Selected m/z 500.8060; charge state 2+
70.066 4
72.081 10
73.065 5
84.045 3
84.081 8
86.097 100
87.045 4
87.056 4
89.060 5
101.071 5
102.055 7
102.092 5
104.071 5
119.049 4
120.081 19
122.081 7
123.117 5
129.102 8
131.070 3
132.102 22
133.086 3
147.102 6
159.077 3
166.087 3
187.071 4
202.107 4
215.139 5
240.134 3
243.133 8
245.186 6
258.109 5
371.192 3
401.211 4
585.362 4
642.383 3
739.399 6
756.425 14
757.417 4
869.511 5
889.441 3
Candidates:
- KELTLGNLL (prob. 99%)
Modifications: none
Chemical formula: C45H81N11O14
Calculated monoisotopic mass: 999.5964 Da
Error: +1.0 ppm
Cleavages seen: 4 of 8
From protein: Protein FAM83D (FAM83D, Q9H4H8)
Position in protein: 322-330
Measured neutral mass: 999.597 Da
Residues the ladder does not order: K1-L5
Matched peaks: 84.045 [imm(E-H2O)]; 84.081 [imm(K-NH3)]; 86.097 [imm(L/I)]; 87.056 [imm(N)]; 102.055 [imm(E)]; 132.102 [y1]; 215.139 [internal LT]; 240.134 [b2-H2O]; 243.133 [internal EL]; 245.186 [y2]; 585.362 [b5]; 642.383 [b6]; 739.399 [b7-NH3]; 756.425 [b7]; 869.511 [b8]

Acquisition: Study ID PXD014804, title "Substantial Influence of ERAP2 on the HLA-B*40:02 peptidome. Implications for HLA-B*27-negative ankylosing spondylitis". Taxonomy: Homo sapiens. Sample details: strain: HMy2.C1R transfected with HLA-B*40:02; material: B lymphoblastoid cells; extract: HLA class I-bound peptides (W6/32 immunoaffinity, acid elution). These peptides were analyzed without prior protease digestion. The peptide ions were fragmented by HCD; the mass spectrometer was Q Exactive.